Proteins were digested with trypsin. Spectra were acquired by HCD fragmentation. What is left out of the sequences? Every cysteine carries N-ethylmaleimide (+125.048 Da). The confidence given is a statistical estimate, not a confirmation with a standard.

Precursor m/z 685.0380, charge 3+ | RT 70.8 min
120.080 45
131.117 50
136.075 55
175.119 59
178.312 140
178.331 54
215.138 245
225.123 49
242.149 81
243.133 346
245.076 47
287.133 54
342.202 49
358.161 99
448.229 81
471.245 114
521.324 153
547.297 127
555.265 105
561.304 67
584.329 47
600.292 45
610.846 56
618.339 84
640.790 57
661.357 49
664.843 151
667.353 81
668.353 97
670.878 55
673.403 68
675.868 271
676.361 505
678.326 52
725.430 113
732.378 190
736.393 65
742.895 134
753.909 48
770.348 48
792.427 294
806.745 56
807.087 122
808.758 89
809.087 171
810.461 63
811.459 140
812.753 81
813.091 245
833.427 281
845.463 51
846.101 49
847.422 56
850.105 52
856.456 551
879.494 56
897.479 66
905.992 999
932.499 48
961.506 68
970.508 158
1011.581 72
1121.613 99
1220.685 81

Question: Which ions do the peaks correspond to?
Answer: 175.119 -> y1 +R, 448.229 -> y3 +SW, 547.297 -> y4 +V, 618.339 -> y5 +A, 732.378 -> y6 +N, 833.427 -> y7 +T, 932.499 -> y8 +V, 664.843 -> y12++, 742.895 -> y13++ +R, 792.427 -> y14++ +V, 856.456 -> y15++ +Q, 905.992 -> y16++ +V, 970.508 -> y17++ +E, 243.133 -> b2 +LE, 342.202 -> b3 +V, 725.430 -> b6 +QVR, 1121.613 -> b10, 561.304 -> b10++, 1220.685 -> b11 +V, 610.846 -> b11++, 753.909 -> b14++ +TNA, 897.479 -> y16-NH3++, 961.506 -> y17-H2O++, 225.123 -> b2-H2O, 215.138 -> a2, 287.133 -> TNA internal

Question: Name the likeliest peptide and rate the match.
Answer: LEVQVRPPMAVTNAVSWR (confidence 99%)